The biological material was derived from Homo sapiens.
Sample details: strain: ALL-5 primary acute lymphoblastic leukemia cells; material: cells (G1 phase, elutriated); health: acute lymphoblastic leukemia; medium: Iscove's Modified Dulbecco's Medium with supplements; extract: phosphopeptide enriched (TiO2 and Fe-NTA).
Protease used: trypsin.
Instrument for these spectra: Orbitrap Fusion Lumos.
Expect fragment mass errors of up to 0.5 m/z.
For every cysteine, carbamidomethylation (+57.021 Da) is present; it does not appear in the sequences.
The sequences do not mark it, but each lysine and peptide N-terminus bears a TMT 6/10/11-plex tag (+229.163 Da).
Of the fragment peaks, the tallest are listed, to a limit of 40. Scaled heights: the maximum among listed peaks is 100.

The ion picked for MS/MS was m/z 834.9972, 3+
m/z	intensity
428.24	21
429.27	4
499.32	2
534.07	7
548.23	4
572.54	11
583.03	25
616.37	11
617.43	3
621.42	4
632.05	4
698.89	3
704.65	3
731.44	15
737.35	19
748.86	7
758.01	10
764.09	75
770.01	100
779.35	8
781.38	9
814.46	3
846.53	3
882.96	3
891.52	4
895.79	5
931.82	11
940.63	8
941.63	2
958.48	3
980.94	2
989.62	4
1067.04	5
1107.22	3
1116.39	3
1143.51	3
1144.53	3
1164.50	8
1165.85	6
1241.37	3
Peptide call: AM(ox)VS(ph)PFHS(ph)PPST(ph)PSS(ph)PGVR
Assignment confidence: possible
Other contenders: AM(ox)VS(ph)PFHS(ph)PPS(ph)TPSS(ph)PGVR (unlikely); AM(ox)VS(ph)PFHS(ph)PPST(ph)PS(ph)SPGVR (unlikely)
From protein: CapZ-interacting protein (RCSD1, Q6JBY9) | Protein's organism: Homo sapiens | Neutral mass: 2501.970 Da
Identified fragments for the first candidate:
y4 428.24
y7 +PSS(ph) 779.35
y10 +PST(ph) 1144.53
y11 +P 1241.37
y11 2+ 621.42
y12 2+ +S(ph) 704.65
b6 958.48
b7 2+ +H 548.23
y11-H3PO4 1143.51
y15-H3PO4 2+ 846.53
b4-H3PO4 616.37
b7-H3PO4 2+ 499.32
b8-H3PO4 1164.50
b8-H3PO4 2+ 583.03
b15-H3PO4 2+ 989.62
y11-H3PO4 2+ or y10 2+ 572.54
y4 isotope 429.27
b4-H3PO4 isotope 617.43